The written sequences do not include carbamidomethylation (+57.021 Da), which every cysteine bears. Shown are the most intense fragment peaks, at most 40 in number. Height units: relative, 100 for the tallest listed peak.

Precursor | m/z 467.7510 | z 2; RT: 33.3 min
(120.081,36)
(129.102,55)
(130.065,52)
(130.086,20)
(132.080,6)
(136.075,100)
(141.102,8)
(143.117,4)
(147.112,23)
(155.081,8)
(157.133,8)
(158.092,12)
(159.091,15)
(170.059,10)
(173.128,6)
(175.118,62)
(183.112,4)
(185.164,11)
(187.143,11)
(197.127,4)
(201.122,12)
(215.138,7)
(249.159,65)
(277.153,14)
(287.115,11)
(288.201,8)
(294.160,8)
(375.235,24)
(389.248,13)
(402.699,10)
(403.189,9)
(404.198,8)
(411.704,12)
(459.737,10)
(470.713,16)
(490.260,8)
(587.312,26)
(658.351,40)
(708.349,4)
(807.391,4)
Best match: YIAPDSIR 99%
Theoretical neutral mass: 933.4920 Da
Cleavages seen: 6 of 7
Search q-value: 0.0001
Protein: Nucleoside diphosphate kinase 6 (Nme6, O88425)
Species: Mus musculus
Precursor neutral mass: 933.487 Da
Order taken from the database: Y1-I2
Assignments:
(120.081,36) = n/a
(129.102,55) = n/a
(130.065,52) = n/a
(130.086,20) = n/a
(132.080,6) = n/a
(136.075,100) = imm(Y)
(141.102,8) = n/a
(143.117,4) = n/a
(147.112,23) = n/a
(155.081,8) = n/a
(157.133,8) = n/a
(158.092,12) = y1-NH3
(159.091,15) = n/a
(170.059,10) = n/a
(173.128,6) = int. SI-CO
(175.118,62) = y1
(183.112,4) = int. SI-H2O
(185.164,11) = n/a
(187.143,11) = n/a
(197.127,4) = n/a
(201.122,12) = int. SI
(215.138,7) = n/a
(249.159,65) = a2
(277.153,14) = b2
(287.115,11) = n/a
(288.201,8) = y2
(294.160,8) = y5^2
(375.235,24) = y3
(389.248,13) = n/a
(402.699,10) = n/a
(403.189,9) = n/a
(404.198,8) = n/a
(411.704,12) = n/a
(459.737,10) = n/a
(470.713,16) = n/a
(490.260,8) = y4
(587.312,26) = y5
(658.351,40) = y6
(708.349,4) = n/a
(807.391,4) = n/a

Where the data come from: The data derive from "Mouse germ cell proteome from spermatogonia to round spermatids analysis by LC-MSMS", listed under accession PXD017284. Sample source (organism): Mus musculus. Conditions of this sample: material: male germ cells; fraction: fraction 2. Peptides were produced with trypsin as the protease. Instrument used: Q Exactive HF. Fragmentation used: HCD.